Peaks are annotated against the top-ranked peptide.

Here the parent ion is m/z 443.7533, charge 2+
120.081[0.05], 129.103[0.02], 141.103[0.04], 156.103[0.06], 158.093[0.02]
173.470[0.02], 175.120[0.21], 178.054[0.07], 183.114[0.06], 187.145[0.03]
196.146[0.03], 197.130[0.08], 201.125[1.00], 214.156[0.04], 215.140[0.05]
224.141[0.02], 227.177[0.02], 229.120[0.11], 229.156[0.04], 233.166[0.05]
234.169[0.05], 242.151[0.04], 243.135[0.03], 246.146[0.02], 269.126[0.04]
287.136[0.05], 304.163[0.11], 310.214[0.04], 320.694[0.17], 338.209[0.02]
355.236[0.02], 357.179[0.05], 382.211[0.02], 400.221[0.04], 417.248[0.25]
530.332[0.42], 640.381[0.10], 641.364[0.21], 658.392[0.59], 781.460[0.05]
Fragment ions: 158.093 [y1-NH3], 175.120 [y1], 201.125 [a2], 214.156 [int IQ-CO], 215.140 [int LE-CO], 227.177 [int LL], 229.120 [b2], 242.151 [int IQ], 243.135 [int LE], 287.136 [y2-NH3], 304.163 [y2], 320.694 [y5-H2O^2], 355.236 [int IQL], 357.179 [b3], 400.221 [y3-NH3], 417.248 [y3], 530.332 [y4], 640.381 [y5-H2O], 641.364 [y5-NH3], 658.392 [y5]
Candidates, best first:
#1 DIQLLER (0.95)
Mods: none
Formula: C38H67N11O13
Calculated mass: 885.4920 Da
Precursor error: +0.1 ppm
Explained intensity: 81%
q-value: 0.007
Neutral mass: 885.492 Da

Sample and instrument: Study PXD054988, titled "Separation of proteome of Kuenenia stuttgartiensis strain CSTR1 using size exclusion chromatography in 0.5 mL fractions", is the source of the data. This one is from Candidatus Kuenenia stuttgartensis. Recorded for this sample: run type: fraction series; strain: CSTR1; material: cell extract; extract: size exclusion fraction F17 (0.5 mL); fraction: F17. The digest was prepared with trypsin. The mass spectrometer used was Orbitrap Fusion, with HCD as the fragmentation method.